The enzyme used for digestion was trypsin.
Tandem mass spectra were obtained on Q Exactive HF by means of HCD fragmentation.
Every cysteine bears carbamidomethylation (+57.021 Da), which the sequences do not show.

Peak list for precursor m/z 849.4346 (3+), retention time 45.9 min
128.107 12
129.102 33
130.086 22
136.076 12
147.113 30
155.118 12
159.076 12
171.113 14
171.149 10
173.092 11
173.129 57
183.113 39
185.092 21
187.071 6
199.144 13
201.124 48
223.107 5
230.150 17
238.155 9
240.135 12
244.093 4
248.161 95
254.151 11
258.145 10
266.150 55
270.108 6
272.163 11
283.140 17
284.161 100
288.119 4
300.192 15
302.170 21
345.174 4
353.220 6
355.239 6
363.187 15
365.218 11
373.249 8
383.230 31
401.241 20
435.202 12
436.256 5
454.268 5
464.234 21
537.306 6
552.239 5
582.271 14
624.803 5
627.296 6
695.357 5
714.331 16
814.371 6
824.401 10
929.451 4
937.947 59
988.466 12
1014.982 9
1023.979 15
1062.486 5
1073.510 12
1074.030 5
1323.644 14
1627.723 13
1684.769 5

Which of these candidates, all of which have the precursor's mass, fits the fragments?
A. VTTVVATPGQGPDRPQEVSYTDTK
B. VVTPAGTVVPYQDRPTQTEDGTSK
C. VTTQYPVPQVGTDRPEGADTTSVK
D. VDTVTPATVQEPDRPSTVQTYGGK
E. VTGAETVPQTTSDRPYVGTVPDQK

Answer A: VTTVVATPGQGPDRPQEVSYTDTK. Matching the b and y ions to the spectrum gives 14 for A, 3 for B, 3 for C, 1 for D and 3 for E.

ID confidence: very strong, 99%
Fragment ions: y1 = 147.113, y2 = 248.161, y3 = 363.187, y4 = 464.234, y5 = 627.296, y6 = 714.331, y11 = 1323.644, y17++ = 937.947, y18++ = 988.466, y19++ = 1023.979, y20++ = 1073.510, b2 = 201.124, b3 = 302.170, b4 = 401.241, y1-H2O = 129.102, y1-NH3 = 130.086, y2-H2O = 230.150, y3-H2O = 345.174, y3-H2O++ = 173.092, y19-H2O++ = 1014.982, b2-H2O = 183.113, b3-H2O = 284.161, b4-H2O = 383.230, a2 = 173.129, internal VA = 171.113, internal VV-CO = 171.149, internal VV = 199.144, internal GPD = 270.108, internal PGQ = 283.140, internal TVV = 300.192, internal PGQGPD = 552.239, imm Y = 136.076